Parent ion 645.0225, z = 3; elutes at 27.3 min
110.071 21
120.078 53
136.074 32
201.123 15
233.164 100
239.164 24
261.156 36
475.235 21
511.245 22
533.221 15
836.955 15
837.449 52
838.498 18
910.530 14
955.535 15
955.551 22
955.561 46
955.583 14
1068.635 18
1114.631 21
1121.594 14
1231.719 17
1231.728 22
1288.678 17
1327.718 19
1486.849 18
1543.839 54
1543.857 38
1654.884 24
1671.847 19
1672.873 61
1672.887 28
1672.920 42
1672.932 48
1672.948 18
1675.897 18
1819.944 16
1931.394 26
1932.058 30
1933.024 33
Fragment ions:
955.561: y8
1068.635: y9
1231.719: y10
1486.849: y13
1543.839: y14
1672.887: y15
836.955: y15++
1819.944: y16
261.156: b2
1654.884: y15-H2O
233.164: a2
1933.024: p
120.078: imm. F
136.074: imm. Y
Call: LFEGPGTYIPRKEVEVV - highly likely
Calculated monoisotopic mass: 1932.0357 Da; Precursor error: +5.2 ppm; Explained intensity: 43%; Source protein: Major vault protein (MVP, Q14764); Location: 144-160; Neutral mass: 1932.046 Da; Stretches of unproven order: P5-T7, P10-V17

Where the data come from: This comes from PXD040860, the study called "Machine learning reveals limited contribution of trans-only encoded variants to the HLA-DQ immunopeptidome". Sample source (organism): Homo sapiens. Conditions of this sample: run type: fraction series; strain: IHW09100; material: HLA-homozygous B lymphoblastoid cells; medium: RPMI with 15% fetal bovine serum and sodium pyruvate; extract: HLA-DQ-bound peptides (SPVL3 antibody affinity eluate); fraction: RP-HPLC fraction 22. No enzymatic digestion preceded the measurement of these peptides. Measured on TripleTOF 5600.